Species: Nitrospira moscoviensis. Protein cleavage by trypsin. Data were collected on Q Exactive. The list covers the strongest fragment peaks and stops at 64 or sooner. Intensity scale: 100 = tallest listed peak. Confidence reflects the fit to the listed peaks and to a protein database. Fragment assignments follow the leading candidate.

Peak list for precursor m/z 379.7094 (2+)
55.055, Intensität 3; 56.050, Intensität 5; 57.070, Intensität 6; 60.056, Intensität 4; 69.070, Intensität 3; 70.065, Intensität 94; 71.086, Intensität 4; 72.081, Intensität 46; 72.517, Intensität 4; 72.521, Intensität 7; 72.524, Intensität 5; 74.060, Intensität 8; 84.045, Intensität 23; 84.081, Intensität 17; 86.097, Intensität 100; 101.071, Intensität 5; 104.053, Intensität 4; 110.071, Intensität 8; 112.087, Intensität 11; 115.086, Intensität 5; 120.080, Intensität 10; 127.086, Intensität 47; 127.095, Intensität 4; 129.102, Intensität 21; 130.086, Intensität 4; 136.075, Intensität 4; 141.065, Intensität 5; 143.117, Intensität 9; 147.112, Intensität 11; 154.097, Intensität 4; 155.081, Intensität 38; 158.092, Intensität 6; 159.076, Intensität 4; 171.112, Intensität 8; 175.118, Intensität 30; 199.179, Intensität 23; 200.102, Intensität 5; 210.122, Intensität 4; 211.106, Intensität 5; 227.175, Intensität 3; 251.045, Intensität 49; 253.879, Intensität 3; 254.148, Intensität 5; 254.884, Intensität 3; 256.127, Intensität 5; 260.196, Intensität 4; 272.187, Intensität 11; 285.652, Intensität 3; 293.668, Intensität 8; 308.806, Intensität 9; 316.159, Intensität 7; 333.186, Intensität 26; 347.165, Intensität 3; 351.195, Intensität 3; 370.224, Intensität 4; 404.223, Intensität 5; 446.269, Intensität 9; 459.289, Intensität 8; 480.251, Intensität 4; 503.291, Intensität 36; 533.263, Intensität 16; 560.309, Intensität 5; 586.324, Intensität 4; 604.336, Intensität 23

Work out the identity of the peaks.
70.065 imm. P | 74.060 imm. T | 86.097 imm. L/I | 112.087 imm. R-NH3 | 127.086 a2 | 141.065 int(TG-H2O) | 143.117 int(GI-CO) | 155.081 b2 | 158.092 y1-NH3 | 159.076 int(TG) | 171.112 int(GI) | 175.118 y1 | 256.127 b3 | 293.668 y6-H2O^2 | 316.159 y3-NH3 | 333.186 y3 | 351.195 y7^2 | 446.269 y4 | 503.291 y5 | 586.324 y6-H2O | 604.336 y6

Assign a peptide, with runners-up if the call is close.
GPTGIGTR
Confidence: near certain

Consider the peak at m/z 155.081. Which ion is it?
Ion b2 is the peak at m/z 155.081: the first 2 residues (GP), charge 1+.